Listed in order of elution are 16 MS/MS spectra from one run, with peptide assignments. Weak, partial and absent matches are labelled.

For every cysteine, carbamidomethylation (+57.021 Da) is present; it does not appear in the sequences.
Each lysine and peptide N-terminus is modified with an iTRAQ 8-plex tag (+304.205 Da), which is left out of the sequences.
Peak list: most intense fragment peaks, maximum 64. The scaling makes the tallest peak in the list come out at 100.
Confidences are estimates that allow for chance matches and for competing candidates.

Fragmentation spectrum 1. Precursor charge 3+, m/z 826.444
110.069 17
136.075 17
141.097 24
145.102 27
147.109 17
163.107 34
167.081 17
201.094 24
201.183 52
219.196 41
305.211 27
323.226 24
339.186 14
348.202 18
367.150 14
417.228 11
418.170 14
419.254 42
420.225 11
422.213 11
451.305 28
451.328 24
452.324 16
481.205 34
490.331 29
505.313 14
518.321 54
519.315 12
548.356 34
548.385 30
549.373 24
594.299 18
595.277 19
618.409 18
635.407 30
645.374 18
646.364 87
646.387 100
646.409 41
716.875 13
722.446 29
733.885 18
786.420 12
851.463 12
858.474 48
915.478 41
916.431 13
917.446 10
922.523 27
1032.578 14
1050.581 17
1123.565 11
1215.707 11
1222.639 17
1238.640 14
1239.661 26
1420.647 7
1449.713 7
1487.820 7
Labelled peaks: y3 (635.407); y4 (722.446); y5 (851.463); y6 (922.523); y8 (1050.581); y10 (1238.640); b1 (419.254); b2 (518.321); b3 (646.387); b5 (858.474); b6 (915.478); b9 (1239.661); y8-H2O (1032.578); b9-NH3 (1222.639); a2 (490.331); PN[Deamidated]GPN internal (481.205); intact tag (305.211)
Putative peptide: NVQPN[Deamidated]GPNLSTGAAESSPK - 98%
Modified residues: deamidation on N5
Molecular formula: C91[13C]14H173N29[15N]2O37

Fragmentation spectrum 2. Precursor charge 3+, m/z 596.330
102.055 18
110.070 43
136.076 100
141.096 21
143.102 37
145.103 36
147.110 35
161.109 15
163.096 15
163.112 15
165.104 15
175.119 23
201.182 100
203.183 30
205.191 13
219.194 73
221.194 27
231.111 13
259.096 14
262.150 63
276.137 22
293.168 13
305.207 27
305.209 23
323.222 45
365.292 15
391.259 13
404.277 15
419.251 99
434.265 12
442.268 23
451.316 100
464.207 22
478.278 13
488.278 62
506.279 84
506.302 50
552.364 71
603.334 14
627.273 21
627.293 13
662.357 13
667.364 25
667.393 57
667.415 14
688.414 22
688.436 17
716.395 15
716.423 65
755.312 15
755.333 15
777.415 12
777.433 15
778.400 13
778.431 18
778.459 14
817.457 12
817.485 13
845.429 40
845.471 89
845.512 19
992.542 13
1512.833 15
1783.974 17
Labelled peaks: y1 (451.316); y2 (552.364); y3 (667.393); b1 (419.251); b2 (506.279); b3 (603.334); b4 (716.423); b5 (845.471); b6 (992.542); y4-H2O (777.433); y4-NH3 (778.431); b2-H2O (488.278); a1 (391.259); Imm-E (102.055); intact tag (305.209)
Putative peptide: NSPLEFQN[Deamidated]TK - 99%
Modified residues: deamidation on N8
Molecular formula: C65[13C]14H127N19[15N]2O25

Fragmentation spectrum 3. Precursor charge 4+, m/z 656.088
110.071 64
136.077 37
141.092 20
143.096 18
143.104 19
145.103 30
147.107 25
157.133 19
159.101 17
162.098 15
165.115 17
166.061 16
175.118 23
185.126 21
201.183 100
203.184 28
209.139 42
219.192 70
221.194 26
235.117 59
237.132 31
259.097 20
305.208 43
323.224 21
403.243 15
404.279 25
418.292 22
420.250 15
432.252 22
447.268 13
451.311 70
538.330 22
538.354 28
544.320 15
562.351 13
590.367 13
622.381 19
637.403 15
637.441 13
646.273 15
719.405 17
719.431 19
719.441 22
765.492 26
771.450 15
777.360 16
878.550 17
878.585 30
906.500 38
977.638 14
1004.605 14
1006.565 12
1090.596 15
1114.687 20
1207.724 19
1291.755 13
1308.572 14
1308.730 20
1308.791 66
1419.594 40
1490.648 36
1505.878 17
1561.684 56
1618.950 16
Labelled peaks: y1 (451.311); y3 (622.381); y4 (719.431); b10++ (646.273); b11 (1419.594); b12 (1490.648); b13 (1561.684); Imm-H (110.071)
Putative peptide: DFGGADHGDDQAALLNPGNK with an M+1 precursor - 55%

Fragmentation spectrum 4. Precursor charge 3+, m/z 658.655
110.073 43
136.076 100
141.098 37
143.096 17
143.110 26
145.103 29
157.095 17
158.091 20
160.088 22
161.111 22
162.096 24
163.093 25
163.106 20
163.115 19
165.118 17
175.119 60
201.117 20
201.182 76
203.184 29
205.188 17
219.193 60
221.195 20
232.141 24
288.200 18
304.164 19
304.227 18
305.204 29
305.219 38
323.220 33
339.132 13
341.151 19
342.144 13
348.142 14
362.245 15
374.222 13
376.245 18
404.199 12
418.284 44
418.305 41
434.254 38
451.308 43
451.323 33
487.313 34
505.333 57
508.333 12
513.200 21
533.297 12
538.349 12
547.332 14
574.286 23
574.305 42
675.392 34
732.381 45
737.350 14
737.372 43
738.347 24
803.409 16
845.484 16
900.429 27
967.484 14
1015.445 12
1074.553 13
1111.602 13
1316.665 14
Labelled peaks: y1 (175.119); y3 (404.199); y5 (574.286); y6 (737.350); y7 (900.429); y8 (1015.445); b1 (418.305); b2 (505.333); b5 (845.484); b7 (1074.553); y1-NH3 (158.091); b2-H2O (487.313); PQD internal (341.151); Imm-Y (136.076)
Putative peptide: ISPQDNN[Deamidated]YYGLNDR - 80% or ISPQDN[Deamidated]NYYGLNDR - 15%

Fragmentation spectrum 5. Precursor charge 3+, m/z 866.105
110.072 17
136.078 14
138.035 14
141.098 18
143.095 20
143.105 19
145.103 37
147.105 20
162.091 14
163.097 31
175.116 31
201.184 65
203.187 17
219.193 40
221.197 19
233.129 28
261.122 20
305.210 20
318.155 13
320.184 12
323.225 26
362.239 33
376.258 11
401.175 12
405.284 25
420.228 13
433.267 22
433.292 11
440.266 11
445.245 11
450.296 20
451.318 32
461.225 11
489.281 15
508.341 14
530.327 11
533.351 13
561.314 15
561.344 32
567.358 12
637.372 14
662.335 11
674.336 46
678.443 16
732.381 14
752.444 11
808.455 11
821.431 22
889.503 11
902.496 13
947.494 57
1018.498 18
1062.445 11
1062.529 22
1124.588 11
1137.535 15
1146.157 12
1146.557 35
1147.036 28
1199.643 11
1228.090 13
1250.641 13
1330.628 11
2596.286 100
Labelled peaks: y1 (175.116); y4 (489.281); b1 (362.239); b2 (433.267); b3 (561.314); b5 (821.431); a2 (405.284); Imm-Y (136.078); intact tag (305.210)
Putative peptide: GAQPYIAEDERNGMGNVSNLR with an M+1 precursor - 40% or GAQPYIAEDERN[Deamidated]GMGNVSNLR - 5%

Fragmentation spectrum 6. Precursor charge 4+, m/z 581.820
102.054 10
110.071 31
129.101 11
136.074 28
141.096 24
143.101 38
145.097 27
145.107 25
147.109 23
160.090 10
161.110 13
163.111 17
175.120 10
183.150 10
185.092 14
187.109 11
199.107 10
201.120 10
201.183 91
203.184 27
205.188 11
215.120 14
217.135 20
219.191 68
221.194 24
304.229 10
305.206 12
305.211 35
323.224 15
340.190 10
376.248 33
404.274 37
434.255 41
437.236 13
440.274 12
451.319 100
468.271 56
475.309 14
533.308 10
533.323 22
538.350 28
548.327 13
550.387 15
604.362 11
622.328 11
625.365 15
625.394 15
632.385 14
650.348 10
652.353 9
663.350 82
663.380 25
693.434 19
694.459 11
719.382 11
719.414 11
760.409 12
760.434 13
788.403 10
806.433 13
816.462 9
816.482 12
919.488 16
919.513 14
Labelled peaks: y1 (451.319); y2 (538.350); y3 (625.394); b1 (404.274); b3 (548.327); b4 (663.350); b5 (760.409); PPLE internal (437.236); Imm-E (102.054); intact tag (305.211)
Putative peptide: VSGDPPLENATVDVSSK with an M+1 precursor - 55% or VSGDPPLEN[Deamidated]ATVDVSSK - 20%

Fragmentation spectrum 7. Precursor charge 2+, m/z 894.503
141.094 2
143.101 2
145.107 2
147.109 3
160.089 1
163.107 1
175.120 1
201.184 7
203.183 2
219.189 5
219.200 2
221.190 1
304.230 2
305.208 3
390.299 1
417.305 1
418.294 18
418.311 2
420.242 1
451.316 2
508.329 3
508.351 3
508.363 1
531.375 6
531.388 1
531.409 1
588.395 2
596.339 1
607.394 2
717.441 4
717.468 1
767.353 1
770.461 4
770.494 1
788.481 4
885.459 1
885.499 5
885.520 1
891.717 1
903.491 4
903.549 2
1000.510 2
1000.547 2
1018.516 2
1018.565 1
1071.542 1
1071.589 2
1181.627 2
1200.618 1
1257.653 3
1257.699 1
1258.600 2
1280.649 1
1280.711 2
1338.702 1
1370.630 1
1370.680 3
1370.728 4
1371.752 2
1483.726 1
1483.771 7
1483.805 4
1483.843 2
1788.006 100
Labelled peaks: y1 (451.316); y2 (508.329); y3 (607.394); y4 (770.461); y5 (885.499); y6 (1000.510); y7 (1071.542); y8 (1200.618); y10 (1370.728); b1 (418.294); b2 (531.375); b3 (588.395); b4 (717.441); b5 (788.481); b6 (903.491); b7 (1018.516); b9 (1280.649); a1 (390.299); intact tag (305.208)
Putative peptide: LIGEAN[Deamidated]DYVGK - 99%
Modified residues: deamidation on N6
Molecular formula: C66[13C]14H130N18[15N]2O25

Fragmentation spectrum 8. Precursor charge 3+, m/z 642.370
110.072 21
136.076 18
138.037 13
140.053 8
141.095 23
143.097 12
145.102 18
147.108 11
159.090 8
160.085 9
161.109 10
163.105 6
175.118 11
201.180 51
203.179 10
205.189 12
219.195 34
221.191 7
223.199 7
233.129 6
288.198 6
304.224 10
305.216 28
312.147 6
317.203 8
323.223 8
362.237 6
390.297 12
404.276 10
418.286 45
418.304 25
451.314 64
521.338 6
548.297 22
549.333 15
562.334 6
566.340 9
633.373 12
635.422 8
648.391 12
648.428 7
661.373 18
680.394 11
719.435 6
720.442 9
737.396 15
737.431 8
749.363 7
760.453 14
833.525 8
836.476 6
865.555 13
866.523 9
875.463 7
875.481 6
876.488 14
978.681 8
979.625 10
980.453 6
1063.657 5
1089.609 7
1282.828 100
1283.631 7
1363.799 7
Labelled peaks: y1 (451.314); y2 (566.340); y3 (680.394); y4 (737.396); y5 (836.476); b2 (548.297); b3 (661.373); b4 (760.453); b5 (875.481); b7 (1089.609)
Putative peptide: DQIVDLTVGNN[Deamidated]K - 98%
Modified residues: deamidation on N11
Molecular formula: C69[13C]14H141N21[15N]2O28

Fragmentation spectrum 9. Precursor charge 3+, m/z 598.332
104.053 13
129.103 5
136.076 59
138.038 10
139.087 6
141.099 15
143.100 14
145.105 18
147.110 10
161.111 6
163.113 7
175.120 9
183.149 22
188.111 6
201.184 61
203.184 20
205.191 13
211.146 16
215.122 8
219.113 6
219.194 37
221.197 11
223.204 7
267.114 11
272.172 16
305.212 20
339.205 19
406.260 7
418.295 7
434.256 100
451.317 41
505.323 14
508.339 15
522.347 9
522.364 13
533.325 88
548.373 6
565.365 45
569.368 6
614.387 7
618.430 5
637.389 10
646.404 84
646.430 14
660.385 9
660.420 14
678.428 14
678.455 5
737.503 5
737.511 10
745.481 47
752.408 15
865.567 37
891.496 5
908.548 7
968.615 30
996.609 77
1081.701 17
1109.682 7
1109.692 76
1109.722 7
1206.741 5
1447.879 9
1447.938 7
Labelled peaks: y1 (451.317); y2 (522.364); y3 (637.389); y4 (752.408); b1 (434.256); b2 (533.325); b3 (646.404); b4 (745.481); b5 (908.548); a1 (406.260); a2 (505.323); Imm-M (104.053); Imm-Y (136.076); intact tag (305.212)
Putative peptide: EVIVYMDDAK with an M+2 precursor - 99%
Modified residues: only the fixed ones
Molecular formula: C66[13C]14H131N17[15N]2O24S

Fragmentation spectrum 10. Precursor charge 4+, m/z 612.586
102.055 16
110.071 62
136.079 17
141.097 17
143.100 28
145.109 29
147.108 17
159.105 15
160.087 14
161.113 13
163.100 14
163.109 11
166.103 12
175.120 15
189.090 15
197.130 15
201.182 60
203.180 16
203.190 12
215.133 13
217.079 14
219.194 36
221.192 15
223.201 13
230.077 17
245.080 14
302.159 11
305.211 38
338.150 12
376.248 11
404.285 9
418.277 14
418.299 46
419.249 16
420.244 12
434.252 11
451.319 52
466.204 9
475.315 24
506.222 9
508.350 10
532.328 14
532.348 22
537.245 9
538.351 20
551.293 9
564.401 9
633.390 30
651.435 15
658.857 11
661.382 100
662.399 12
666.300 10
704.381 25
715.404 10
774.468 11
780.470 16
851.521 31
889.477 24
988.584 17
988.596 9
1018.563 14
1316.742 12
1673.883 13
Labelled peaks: y1 (451.319); y2 (538.351); y3 (651.435); y4 (780.470); y5 (851.521); y6 (988.584); y9++ (658.857); y10++ (715.404); y12 (1673.883); b1 (418.299); b2 (475.315); b3 (532.348); b4 (661.382); b5 (774.468); b6 (889.477); a4 (633.390); N[Deamidated]NVH internal (466.204); Imm-E (102.055); Imm-H (110.071); intact tag (305.211)
Putative peptide: LGGEIDELN[Deamidated]NVHAELSK - 55% or LGGEIDELNN[Deamidated]VHAELSK - 45%

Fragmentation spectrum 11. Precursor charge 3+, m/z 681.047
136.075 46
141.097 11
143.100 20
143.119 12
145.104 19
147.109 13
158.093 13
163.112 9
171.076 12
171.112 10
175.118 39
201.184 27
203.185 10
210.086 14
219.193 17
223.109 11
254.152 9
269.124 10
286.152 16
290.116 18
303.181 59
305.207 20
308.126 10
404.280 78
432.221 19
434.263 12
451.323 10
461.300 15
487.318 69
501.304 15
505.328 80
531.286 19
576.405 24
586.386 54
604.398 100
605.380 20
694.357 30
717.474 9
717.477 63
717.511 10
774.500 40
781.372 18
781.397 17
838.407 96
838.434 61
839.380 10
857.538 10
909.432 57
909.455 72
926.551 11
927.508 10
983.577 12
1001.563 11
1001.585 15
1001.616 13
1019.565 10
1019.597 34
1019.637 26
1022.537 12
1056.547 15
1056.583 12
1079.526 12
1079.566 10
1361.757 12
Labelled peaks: nothing assigned
Putative peptide: unassigned

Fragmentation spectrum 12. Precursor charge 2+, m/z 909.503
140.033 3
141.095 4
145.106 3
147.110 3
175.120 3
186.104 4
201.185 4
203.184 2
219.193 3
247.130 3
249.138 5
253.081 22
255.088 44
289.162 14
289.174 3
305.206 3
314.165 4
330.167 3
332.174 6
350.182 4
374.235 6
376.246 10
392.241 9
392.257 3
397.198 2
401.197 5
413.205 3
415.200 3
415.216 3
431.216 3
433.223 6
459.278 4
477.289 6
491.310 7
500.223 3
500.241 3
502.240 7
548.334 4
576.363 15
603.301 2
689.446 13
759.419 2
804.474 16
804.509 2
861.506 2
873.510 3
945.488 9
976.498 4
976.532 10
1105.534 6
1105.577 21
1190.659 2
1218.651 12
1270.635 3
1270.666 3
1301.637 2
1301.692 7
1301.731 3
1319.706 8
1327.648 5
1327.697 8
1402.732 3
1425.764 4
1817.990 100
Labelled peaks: y1 (175.120); y2 (289.162); y8 (945.488); y13 (1425.764); b1 (392.241); b2 (491.310); b3 (548.334); b5 (759.419); y4-NH3 (500.241)
Putative peptide: SVGPNIPSMILDNR with an M+1 precursor - 40% or SVGPN[Deamidated]IPSMILDNR - 35%

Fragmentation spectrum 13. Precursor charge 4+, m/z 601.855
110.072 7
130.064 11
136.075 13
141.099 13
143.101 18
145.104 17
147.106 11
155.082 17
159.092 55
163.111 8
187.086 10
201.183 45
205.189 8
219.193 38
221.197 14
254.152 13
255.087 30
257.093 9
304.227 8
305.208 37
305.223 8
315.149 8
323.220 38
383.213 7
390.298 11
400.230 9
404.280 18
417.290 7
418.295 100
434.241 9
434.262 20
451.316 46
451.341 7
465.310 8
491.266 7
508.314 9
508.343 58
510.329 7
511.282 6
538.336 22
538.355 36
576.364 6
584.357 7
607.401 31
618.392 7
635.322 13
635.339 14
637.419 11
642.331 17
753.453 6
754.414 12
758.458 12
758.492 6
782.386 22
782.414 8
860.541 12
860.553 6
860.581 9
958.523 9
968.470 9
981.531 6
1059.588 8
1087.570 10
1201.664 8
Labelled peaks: y1 (451.316); y2 (508.343); y3 (607.401); y6 (860.553); b1 (418.295); b5 (758.458); a1 (390.298); PSVGLG internal (511.282); Imm-W (159.092); intact tag (305.208)
Putative peptide: IPSVGLGTWQAEPGVVGK with an M+1 precursor - 75%

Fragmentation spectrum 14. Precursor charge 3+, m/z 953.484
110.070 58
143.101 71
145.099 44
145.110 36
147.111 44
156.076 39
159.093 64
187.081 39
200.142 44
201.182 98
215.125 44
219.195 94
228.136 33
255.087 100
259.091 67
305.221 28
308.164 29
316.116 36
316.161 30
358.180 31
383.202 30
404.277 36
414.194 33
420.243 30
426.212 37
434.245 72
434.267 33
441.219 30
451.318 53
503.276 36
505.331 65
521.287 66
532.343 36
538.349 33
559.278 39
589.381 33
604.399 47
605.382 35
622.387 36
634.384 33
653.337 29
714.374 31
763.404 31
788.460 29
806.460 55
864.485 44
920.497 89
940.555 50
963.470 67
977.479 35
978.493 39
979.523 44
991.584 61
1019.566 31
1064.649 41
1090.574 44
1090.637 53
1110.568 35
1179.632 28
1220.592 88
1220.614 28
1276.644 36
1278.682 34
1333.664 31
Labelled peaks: y1 (156.076); b2 (505.331); b3 (604.399); b5 (806.460); b6 (920.497); b7 (1019.566); Imm-H (110.070); Imm-W (159.093)
Putative peptide: TVVSN[Deamidated]NVAPAGWTFGQTYTGAQFH - 55%

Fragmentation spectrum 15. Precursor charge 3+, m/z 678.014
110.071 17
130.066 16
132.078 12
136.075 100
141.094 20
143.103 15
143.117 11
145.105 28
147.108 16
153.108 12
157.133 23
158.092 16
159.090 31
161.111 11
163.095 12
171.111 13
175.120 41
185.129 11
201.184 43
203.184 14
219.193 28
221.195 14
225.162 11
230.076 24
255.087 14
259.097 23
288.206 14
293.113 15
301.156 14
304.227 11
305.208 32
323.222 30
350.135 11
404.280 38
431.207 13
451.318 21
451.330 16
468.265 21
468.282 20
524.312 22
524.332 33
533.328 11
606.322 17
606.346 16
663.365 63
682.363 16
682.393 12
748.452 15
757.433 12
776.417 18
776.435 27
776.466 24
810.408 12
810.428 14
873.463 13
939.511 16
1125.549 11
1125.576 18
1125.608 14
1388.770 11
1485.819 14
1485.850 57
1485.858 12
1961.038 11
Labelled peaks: y1 (175.120); y7 (757.433); b1 (468.282); b3 (682.363); b4 (810.428); y1-NH3 (158.092); Imm-Y (136.075); Imm-W (159.090)
Putative peptide: YVDQYWDNLNALGR with an M+1 precursor - 50%

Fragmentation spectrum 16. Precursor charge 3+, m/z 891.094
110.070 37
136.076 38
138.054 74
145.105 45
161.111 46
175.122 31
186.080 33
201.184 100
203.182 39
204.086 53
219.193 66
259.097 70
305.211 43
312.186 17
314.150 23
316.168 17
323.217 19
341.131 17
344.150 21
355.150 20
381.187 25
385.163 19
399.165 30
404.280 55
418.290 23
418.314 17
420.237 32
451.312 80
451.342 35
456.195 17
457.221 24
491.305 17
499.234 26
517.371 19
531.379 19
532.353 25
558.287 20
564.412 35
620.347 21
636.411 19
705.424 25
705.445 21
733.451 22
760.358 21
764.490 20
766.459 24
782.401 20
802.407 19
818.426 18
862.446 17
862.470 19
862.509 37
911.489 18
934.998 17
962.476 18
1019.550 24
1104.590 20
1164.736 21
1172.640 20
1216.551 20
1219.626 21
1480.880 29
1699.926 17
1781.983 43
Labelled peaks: nothing assigned
Putative peptide: unknown

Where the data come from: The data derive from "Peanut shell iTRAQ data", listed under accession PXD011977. Origin (species): Arachis hypogaea. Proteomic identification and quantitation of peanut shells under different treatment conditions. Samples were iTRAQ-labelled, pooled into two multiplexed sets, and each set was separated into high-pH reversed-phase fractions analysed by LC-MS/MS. Conditions of this sample: run type: fraction series; material: shell; extract: high-pH reversed-phase peptide fraction; itraq channels: mixed treatment conditions. Digestion of the proteins employed trypsin. Acquisition was done on TripleTOF 5600.